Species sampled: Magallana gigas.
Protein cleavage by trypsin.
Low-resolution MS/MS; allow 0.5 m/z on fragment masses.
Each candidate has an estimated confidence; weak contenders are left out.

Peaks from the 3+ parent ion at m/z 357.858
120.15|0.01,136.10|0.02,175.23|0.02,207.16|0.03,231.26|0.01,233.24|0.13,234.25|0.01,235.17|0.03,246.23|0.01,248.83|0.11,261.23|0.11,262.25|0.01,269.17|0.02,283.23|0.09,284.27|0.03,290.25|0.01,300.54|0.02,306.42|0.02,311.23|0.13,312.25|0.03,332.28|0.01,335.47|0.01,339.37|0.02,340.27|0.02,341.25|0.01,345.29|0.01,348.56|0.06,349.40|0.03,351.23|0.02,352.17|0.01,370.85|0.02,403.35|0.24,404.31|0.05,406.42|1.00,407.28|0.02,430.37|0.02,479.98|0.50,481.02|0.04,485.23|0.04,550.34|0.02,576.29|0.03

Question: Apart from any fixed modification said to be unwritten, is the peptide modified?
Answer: No, none.

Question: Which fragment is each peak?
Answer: a2 233.24; y4++ 248.83; b2 261.23; y6++ 370.85; y7++ 406.42; y8++ 479.98; b5 576.29

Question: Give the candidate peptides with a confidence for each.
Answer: IFAEDLHAR
Conf.: confident
Other possibilities: none found